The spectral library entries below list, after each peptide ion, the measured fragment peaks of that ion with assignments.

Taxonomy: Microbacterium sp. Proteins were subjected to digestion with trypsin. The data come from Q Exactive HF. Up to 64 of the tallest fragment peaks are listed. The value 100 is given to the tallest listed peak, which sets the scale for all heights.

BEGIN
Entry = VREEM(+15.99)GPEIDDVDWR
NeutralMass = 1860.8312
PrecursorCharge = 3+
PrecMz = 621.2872
#m/z	rel_int	assignment
129.103	23
136.076	11
155.082	8	internal GP
159.093	7	Imm-W
159.113	20
166.087	7
169.134	7
171.150	20
175.119	52	y1
183.149	38
199.144	12
211.143	8
227.102	11	internal PE
247.109	7
361.198	100	y2
476.223	6	y3
514.262	8	b4
575.295	8	y4
661.295	10	b5
690.320	26	y5
718.315	50	b6
805.349	56	y6
845.412	26
880.416	10	b8-CH4SO
918.435	12	y7
944.418	30	b8
958.489	7
END
P(correct): 0.99

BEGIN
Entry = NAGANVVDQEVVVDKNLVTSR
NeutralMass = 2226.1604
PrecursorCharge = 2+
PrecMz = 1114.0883
#m/z	rel_int	assignment
186.088	16	b2
214.252	18
243.109	19	b3
302.486	16
363.197	21	y3
411.165	17	b5-NH3
510.233	25	b6-NH3
527.256	75	b6
817.488	61	y7
932.515	24	y8
933.513	31
981.391	19
1031.592	72	y9
1130.651	28	y10
1131.653	63
1229.701	18
1230.716	30
1272.639	18
1487.835	63
1601.847	32	y14
1602.855	96
1700.940	21
1701.910	100
END
P(correct): 0.99